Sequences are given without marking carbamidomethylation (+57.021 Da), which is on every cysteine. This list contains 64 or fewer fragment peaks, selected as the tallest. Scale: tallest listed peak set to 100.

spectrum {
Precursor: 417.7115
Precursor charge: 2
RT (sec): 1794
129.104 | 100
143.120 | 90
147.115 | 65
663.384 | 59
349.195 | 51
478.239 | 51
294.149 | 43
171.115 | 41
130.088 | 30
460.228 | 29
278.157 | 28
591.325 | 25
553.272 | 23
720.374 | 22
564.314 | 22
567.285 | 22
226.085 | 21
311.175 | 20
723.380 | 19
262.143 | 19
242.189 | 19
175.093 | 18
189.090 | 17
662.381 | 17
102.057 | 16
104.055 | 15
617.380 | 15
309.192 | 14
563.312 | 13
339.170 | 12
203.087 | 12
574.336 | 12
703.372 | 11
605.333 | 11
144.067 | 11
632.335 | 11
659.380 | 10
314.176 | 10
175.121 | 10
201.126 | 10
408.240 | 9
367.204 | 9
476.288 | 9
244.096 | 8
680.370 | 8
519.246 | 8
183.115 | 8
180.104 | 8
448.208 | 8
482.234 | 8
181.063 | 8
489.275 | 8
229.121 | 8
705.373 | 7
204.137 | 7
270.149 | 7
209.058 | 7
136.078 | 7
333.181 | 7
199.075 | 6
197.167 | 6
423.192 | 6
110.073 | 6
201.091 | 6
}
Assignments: 147.12 -> y1 +K; 278.16 -> y2 +M; 349.20 -> y3 +A; 478.24 -> y4 +E; 591.33 -> y5 +I; 705.37 -> y6 +N; 244.10 -> b2 +EN; 129.10 -> y1-H2O; 130.09 -> y1-NH3; 460.23 -> y4-H2O; 226.09 -> b2-H2O; 339.17 -> b3-H2O; 102.06 -> a1; 314.18 -> IEA internal; 104.06 -> imm. M
Plausible peptides:
1. ENIEAMK, 98%
Molecular formula: C34H59N9O13S
Theoretical neutral mass: 833.3953 Da
Error: +15.7 ppm
Matched intensity: 38%
Cleavages seen: 6 of 6
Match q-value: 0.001
Measured neutral mass: 833.408 Da
Order not shown by the fragments: none

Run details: Enzyme: trypsin. Mass spectrometer: Q Exactive HF-X. Fragmentation method: HCD.